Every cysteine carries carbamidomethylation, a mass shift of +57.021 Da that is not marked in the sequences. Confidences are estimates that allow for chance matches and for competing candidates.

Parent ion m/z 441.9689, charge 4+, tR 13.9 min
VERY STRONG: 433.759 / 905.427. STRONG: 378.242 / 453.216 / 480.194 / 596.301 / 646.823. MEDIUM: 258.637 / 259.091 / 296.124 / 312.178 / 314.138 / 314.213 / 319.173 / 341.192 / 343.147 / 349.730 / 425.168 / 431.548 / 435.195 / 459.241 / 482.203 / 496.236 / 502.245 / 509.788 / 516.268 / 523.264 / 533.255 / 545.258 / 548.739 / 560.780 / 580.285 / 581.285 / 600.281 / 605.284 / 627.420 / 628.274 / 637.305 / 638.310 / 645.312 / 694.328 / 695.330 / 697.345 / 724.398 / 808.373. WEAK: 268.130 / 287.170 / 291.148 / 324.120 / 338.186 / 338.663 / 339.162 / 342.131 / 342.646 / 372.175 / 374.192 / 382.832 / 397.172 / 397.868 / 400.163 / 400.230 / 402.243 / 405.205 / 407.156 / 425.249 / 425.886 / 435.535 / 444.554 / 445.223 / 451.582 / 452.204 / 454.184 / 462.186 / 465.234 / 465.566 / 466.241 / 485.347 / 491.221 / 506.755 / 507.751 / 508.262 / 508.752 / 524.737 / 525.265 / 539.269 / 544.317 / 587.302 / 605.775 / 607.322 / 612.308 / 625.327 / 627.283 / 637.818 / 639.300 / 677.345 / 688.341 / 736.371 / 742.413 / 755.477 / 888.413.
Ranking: {"LEETTASKPYEGFHR": "99%"}
Mods: none
Elemental formula: C78H117N21O26
Matched intensity: 35%
Bond coverage: 10 of 14
Measured neutral mass: 1763.846 Da
Specificity: one end was not made by the enzyme
Stretches of unproven order: L1-E3, S7-K8, H14-R15
Fragment ions: 258.637 y4++ | 287.170 int(ASK) | 312.178 y2 | 372.175 b3 | 374.192 y9+++ | 397.868 y10+++ | 431.548 y11+++ | 453.216 y7++ | 459.241 y3 | 465.234 y12+++ | 508.262 y8-H2O++ | 508.752 y8-NH3++ | 516.268 y4 | 560.780 b10++ | 596.301 y10++ | 637.818 y11-H2O++ | 638.310 y11-NH3++ | 645.312 b6 | 646.823 y11++ | 688.341 y12-H2O++ | 697.345 y12++ | 808.373 y6 | 905.427 y7

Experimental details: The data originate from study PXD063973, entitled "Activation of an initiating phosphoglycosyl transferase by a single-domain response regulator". The sample is from Myxococcus xanthus DK 1622. The sample: strain: DK1622 background; material: cells. Protease used: trypsin. How were the spectra acquired? On Orbitrap Exploris 480, using HCD.